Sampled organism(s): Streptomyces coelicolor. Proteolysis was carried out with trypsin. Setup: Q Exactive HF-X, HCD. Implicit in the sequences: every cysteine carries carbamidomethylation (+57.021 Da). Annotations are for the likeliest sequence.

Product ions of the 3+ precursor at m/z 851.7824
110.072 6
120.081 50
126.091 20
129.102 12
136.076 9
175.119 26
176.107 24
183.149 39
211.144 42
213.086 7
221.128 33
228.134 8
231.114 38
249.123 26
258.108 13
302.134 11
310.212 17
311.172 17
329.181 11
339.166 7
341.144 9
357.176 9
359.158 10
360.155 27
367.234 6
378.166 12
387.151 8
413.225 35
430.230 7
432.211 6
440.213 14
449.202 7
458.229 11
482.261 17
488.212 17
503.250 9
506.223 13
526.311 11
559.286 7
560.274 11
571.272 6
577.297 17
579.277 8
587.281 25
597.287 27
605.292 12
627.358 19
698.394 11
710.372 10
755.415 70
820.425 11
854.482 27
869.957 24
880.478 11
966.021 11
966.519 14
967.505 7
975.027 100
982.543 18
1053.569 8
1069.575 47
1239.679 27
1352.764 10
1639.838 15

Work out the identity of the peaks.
[(110.07, "imm. H"), (120.08, "imm. F"), (126.09, "imm. K(ac)-NH3"), (175.12, "y1"), (183.15, "int PI-CO"), (211.14, "int PI"), (221.13, "a2"), (228.13, "int QV"), (231.11, "b2-H2O"), (249.12, "b2"), (258.11, "int EAG"), (302.13, "int TEA"), (310.21, "int VPI"), (329.18, "int VGAT"), (357.18, "int EAGV"), (359.16, "int TEAG"), (360.16, "b3-H2O"), (367.23, "int GVPI"), (378.17, "b3"), (387.15, "int VGDD"), (413.23, "y3"), (449.20, "b4"), (482.26, "int PIVGD"), (488.21, "b5-H2O"), (506.22, "b5"), (526.31, "y4"), (577.30, "a6"), (587.28, "b6-H2O"), (597.29, "int PIVGDD"), (605.29, "b6"), (627.36, "y5"), (698.39, "y6"), (755.42, "y7"), (820.43, "y15++"), (854.48, "y8"), (869.96, "y16++"), (966.02, "y18-H2O++"), (966.52, "y18-NH3++"), (975.03, "y18++"), (982.54, "y9"), (1069.58, "y10"), (1239.68, "y11"), (1352.76, "y12"), (1639.84, "y15")]

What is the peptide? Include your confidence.
- FTEAGVPIVGDDIK[Acetyl]SQVGATITHR (almost certain)

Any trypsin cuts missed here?
There are none.